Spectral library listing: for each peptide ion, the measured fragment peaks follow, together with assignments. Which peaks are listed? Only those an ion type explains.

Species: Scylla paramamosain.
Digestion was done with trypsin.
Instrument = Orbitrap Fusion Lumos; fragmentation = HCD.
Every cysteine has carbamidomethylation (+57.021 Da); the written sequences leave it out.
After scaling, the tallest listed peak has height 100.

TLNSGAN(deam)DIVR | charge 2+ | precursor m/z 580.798
[
101.071 / 10 <int. GA-CO>
112.087 / 3 <R-NH3 immonium>
129.066 / 3 <int. GA>
158.093 / 4 <y(1)-NH3>
174.087 / 4 <int. NS-CO>
175.119 / 29 <y(1)>
187.144 / 100 <a(2)>
197.128 / 3 <b(2)-H2O>
201.123 / 4 <int. DI-CO>
202.082 / 6 <int. NS>
215.139 / 16 <b(2)>
216.098 / 2 <int. SGA>
228.134 / 3 <int. LN>
229.118 / 2 <int. DI>
257.161 / 4 <y(2)-NH3>
274.187 / 5 <y(2)>
329.181 / 3 <b(3)>
387.271 / 21 <y(3)>
502.298 / 22 <y(4)>
617.324 / 13 <y(5)>
688.362 / 9 <y(6)>
745.383 / 24 <y(7)>
814.404 / 3 <y(8)-H2O>
832.415 / 29 <y(8)>
928.450 / 5 <y(9)-H2O>
929.431 / 20 <y(9)-NH3>
946.458 / 49 <y(9)>
]
Conf.: 0.99

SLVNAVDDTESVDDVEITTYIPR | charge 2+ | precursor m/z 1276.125
[
112.087 / 11 <R-NH3 immonium>
136.076 / 35 <Y immonium>
158.092 / 32 <y(1)-NH3>
173.128 / 95 <a(2)>
175.119 / 51 <y(1)>
186.087 / 62 <int. NA>
187.108 / 12 <int. SV>
197.128 / 12 <int. IT-H2O>
201.123 / 99 <b(2)>
214.119 / 52 <int. VN>
215.139 / 11 <int. IT>
229.118 / 12 <int. VE>
255.145 / 57 <y(2)-NH3>
272.171 / 100 <y(2)>
282.181 / 24 <b(3)-H2O>
285.156 / 60 <int. VNA>
300.192 / 23 <b(3)>
330.130 / 21 <int. VDD>
344.145 / 14 <int. DVE>
368.229 / 11 <y(3)-NH3>
385.256 / 22 <y(3)>
397.208 / 13 <b(4)-NH3>
414.234 / 11 <b(4)>
459.172 / 18 <int. DDVE>
468.245 / 12 <b(5)-NH3>
485.271 / 29 <b(5)>
548.317 / 22 <y(4)>
649.366 / 21 <y(5)>
750.414 / 30 <y(6)>
863.497 / 41 <y(7)>
992.540 / 27 <y(8)>
1091.609 / 46 <y(9)>
1206.633 / 33 <y(10)>
1321.664 / 25 <y(11)>
1507.766 / 12 <y(13)>
1508.768 / 19 <y(13) 13C>
]
Conf.: 0.99